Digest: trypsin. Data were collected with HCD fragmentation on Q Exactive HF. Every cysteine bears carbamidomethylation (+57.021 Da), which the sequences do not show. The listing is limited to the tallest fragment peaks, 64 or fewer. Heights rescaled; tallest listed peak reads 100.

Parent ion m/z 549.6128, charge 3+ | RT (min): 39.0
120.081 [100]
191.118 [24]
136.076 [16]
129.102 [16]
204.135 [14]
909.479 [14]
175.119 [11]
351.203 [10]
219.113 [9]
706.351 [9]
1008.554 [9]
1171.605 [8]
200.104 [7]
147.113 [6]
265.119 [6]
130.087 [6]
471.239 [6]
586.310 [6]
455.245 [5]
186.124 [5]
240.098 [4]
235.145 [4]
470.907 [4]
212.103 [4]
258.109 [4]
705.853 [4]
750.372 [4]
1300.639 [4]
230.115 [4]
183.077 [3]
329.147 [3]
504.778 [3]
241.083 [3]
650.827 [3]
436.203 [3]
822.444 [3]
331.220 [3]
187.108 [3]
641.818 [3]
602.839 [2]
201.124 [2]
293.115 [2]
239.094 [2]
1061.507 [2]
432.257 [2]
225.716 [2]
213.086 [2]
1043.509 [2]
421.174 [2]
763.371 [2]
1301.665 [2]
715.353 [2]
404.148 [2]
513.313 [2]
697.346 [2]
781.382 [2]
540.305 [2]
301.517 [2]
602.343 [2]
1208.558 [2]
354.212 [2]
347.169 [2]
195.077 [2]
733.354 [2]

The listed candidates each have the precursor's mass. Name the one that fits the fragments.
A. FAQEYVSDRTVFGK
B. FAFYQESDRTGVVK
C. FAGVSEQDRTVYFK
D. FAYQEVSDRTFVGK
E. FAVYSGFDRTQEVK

Option A, FAQEYVSDRTVFGK. Matches (b and y ions) = 16 for A, 3 for B, 3 for C, 10 for D and 4 for E.

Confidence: 99%
Peak annotations:
120.081 imm. F
129.102 y1-H2O
130.087 y1-NH3
136.076 imm. Y
147.113 y1
186.124 y2-H2O
187.108 y2-NH3
191.118 a2
200.104 internal-AQ
201.124 internal-TV
204.135 y2
219.113 b2
230.115 internal-QE-CO
240.098 internal-QE-H2O
258.109 internal-QE
265.119 internal-EY-CO
293.115 internal-EY
329.147 internal-AQE
347.169 b3
351.203 y3
354.212 y6++
421.174 internal-QEY
432.257 y4-H2O
455.245 y8++
504.778 y9++
586.310 y10++
641.818 y11-H2O++
650.827 y11++
705.853 y12-H2O++
706.351 y12-NH3++
750.372 y13++
822.444 y7
909.479 y8
1008.554 y9
1171.605 y10
1300.639 y11